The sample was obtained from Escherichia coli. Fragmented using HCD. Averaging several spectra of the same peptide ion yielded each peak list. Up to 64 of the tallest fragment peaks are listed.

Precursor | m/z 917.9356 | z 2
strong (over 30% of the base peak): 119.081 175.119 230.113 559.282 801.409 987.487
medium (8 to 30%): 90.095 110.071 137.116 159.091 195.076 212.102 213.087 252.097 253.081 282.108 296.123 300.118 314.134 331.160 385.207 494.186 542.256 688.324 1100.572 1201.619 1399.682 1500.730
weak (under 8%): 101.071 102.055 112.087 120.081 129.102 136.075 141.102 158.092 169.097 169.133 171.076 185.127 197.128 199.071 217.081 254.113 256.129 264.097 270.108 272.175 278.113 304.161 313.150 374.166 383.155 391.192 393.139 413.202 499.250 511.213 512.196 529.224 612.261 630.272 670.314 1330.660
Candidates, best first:
  TQM(+57.02)SETIWLEPASER (prob. 98%)
Molecular formula: C78H123N21O28S
Calculated mass: 1833.8567 Da
Bond coverage: 11 of 14
Source protein: TraT complement resistance protein (traT, P13979)
Taxon: Escherichia coli
Residues the ladder does not order: T1-Q2, M3-S4, P11-A12
Identified fragments:
559.28  y5
987.49  y8
230.11  b2
801.41  y7
175.12  y1
1201.62  y10
688.32  y6
1100.57  y9
542.26  y5-NH3
212.10  b2-H2O
1399.68  y12-H2O
213.09  b2-NH3
159.09  imm(W)
101.07  imm(Q)
1330.66  y11
217.08  internal SE
670.31  y6-H2O
199.07  internal SE-H2O
158.09  y1-NH3
374.17  y3-NH3
169.10  internal PA
391.19  y3
256.13  internal PAS
102.06  imm(E)
141.10  internal PA-CO
112.09  imm(R-NH3)
304.16  y2